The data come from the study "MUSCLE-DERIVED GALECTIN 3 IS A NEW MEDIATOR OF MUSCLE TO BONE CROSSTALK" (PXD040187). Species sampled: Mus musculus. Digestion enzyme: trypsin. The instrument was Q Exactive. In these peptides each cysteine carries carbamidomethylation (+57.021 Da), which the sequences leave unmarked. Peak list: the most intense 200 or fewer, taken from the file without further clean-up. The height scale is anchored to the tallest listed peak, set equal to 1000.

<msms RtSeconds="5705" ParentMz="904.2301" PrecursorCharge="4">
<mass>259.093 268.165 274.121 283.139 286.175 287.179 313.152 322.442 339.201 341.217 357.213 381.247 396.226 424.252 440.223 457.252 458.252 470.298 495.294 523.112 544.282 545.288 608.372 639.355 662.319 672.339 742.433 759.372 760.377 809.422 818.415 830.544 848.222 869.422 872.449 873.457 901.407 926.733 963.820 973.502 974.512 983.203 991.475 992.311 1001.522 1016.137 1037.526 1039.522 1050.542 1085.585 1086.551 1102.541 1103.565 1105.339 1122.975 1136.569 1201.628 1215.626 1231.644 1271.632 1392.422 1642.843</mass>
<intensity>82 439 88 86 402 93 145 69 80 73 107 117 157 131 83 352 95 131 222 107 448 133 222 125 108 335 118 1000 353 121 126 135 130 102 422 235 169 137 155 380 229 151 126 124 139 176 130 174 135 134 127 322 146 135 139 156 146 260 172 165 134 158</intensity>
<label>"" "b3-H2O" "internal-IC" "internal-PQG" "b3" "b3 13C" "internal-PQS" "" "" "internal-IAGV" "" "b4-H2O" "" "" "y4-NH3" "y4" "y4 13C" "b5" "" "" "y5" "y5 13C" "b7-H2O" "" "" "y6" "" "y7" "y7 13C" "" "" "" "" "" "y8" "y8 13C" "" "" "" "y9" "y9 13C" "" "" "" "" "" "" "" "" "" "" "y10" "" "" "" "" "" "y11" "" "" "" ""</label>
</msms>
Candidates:
  AITIAGVPQSVTECVKQICLVMLETLSQSPQGR, highly likely
Calculated monoisotopic mass: 3612.8678 Da; Mass error: +6.5 ppm; Backbone bonds with an ion: 10 of 32; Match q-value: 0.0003; Protein: Poly(rC)-binding protein 1 (Pcbp1, P60335); Taxon: Mus musculus; Precursor neutral mass: 3612.891 Da; Order taken from the database: A1-T3, I4-A5, G6-M22, P30-R33